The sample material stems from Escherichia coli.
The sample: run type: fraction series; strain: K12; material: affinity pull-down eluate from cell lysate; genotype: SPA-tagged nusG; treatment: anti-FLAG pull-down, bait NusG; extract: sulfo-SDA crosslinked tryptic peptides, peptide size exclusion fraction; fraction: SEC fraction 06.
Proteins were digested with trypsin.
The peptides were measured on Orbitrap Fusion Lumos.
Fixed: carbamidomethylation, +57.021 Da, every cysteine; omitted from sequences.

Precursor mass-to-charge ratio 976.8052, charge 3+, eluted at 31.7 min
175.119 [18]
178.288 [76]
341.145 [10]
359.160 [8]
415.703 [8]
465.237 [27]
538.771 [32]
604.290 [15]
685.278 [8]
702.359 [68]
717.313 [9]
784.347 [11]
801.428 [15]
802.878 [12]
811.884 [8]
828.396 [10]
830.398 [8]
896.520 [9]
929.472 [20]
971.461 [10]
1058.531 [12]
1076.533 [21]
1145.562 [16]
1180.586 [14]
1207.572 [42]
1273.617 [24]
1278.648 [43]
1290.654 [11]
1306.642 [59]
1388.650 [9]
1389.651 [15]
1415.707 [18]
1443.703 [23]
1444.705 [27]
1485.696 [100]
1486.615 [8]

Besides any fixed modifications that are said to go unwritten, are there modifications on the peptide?
No.

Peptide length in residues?
24 residues.

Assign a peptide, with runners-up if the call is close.
MRHYEIVFMVHPDQSEQVPGMIER
Assignment confidence: 99%
Other possibilities: none

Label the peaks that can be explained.
y1+ +R (175.119), y6+ (702.359), y7+ +V (801.428), y9+ +EQ (1058.531), y10+ +S (1145.562), y11+ +Q (1273.617), y12+ +D (1388.650), y13+ +P (1485.696), y14++ +H (811.884), b5+ (717.313), b5++ (359.160), b6+ +I (830.398), b6++ (415.703), b7+ +V (929.472), b7++ (465.237), b8+ +F (1076.533), b8++ (538.771), b9+ +M (1207.572), b9++ (604.290), b10+ +V (1306.642), b11+ +H (1443.703), b13++ +PD (828.396), y14-H2O++ (802.878), a10+ (1278.648), a11+ (1415.707), internal PDQ (341.145), internal PDQSEQ (685.278), y12+ iso1 (1389.651), b11+ iso1 (1444.705)

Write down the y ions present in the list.
y1, y6, y7, y9, y10, y11, y12, y13 and y14.

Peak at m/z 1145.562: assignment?
It is y10+ at m/z 1145.562: the last 10 residues (SEQVPGMIER), charge 1+.

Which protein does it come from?
Small ribosomal subunit protein bS6 (rpsF, P0A4D1), residues 1 to 24.

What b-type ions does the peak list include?
b5, b6, b7, b8, b9, b10, b11 and b13.